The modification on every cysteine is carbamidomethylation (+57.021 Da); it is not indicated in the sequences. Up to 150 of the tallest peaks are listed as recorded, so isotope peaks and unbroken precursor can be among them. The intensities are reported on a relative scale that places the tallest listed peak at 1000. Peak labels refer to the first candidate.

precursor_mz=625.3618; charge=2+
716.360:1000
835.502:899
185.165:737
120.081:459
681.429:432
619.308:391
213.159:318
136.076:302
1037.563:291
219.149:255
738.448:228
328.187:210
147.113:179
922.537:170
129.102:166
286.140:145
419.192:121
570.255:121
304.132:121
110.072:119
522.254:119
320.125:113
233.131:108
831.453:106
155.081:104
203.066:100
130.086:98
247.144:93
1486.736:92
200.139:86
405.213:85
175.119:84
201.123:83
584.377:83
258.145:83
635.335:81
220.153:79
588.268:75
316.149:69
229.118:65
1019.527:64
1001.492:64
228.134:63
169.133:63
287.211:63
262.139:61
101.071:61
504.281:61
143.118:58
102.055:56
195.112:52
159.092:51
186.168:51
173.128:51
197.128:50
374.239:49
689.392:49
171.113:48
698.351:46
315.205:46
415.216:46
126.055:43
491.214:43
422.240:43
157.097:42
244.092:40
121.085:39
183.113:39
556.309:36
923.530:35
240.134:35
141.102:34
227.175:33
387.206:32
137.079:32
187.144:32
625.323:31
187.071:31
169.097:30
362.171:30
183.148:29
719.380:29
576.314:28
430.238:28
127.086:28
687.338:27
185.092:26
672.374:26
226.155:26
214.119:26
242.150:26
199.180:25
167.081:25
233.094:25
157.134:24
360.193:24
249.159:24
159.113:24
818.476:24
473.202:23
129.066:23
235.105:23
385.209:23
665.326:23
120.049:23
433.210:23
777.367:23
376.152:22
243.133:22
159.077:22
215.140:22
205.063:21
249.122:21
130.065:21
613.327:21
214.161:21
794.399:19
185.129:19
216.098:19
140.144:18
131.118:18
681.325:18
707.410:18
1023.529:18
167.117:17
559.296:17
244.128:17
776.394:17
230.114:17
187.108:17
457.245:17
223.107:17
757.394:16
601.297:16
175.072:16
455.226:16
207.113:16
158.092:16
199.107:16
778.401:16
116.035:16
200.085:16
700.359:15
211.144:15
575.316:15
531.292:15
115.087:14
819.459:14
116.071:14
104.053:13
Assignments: 147.113 = y1 | 374.239 = y3 | 584.377 = y5 | 681.429 = y6 | 738.448 = y7 | 835.502 = y8 | 922.537 = y9 | 1037.563 = y10 | 213.159 = b2 | 328.187 = b3 | 415.216 = b4 | 129.102 = y1-H2O | 130.086 = y1-NH3 | 818.476 = y8-NH3 | 185.165 = a2 | 316.149 = internal-LDS | 422.240 = internal-PPLN | 576.314 = internal-PGPPLN | 186.168 = a2 M+1 | 214.161 = b2 M+1
Candidate peptides: {"VLDSPGPPLNLK": "firm"}
Calculated mass: 1248.7078 Da
Error: +1.0 ppm
Share of listed intensity explained: 35%
Bonds covered: 8 of 11
From protein: Titin isoform X1 (ttn.1, A0AC58GHJ4)
Residues: 15187-15198
Species: Danio rerio
Neutral mass: 1248.709 Da
Order taken from the database: V1-L2, P8-L9, N10-L11

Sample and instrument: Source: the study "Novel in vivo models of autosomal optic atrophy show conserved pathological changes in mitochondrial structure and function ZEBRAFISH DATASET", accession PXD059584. The sample analysed here came from Danio rerio. Sample details: material: larval heads. Proteins were proteolysed with trypsin. MS instrument: Q Exactive. The software merged each recognised isotope cluster into one peak at charge 1.